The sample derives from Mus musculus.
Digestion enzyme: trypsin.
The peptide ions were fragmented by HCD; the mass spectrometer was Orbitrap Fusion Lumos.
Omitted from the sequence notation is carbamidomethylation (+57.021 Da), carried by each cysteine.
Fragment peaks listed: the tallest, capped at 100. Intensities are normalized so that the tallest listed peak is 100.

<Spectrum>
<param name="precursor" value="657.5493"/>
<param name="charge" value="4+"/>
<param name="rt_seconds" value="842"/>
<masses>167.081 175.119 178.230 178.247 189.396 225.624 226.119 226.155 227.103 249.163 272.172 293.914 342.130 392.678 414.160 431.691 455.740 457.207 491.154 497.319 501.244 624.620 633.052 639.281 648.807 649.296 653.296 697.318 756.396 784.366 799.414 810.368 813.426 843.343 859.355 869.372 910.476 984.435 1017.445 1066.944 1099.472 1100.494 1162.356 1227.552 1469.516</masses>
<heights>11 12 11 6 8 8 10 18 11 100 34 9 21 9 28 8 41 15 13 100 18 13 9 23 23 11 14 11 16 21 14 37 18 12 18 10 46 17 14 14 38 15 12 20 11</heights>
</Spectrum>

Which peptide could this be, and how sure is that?
GASREPGEEADKPS(ph)PEPGSGDPKPR [0.99]

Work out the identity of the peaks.
497.319 y4
249.163 y4 2+
910.476 y9
455.740 y9 2+
1099.472 b11
810.368 b16-H3PO4 2+
272.172 y2
414.160 PGSGD internal
784.366 b8
1227.552 b12
859.355 b16 2+
226.155 KP internal
813.426 y8
501.244 b5
984.435 b10
756.396 y7
457.207 b9 2+
653.296 p-NH3 4+
491.154 PS(ph)PE internal
175.119 y1
697.318 b14-H3PO4 2+
227.103 EP internal
392.678 b8 2+
633.052 p-H3PO4 4+

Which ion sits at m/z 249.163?
At m/z 249.163 the ion is y4 2+, which denotes the last 4 residues (PKPR), charge 2+.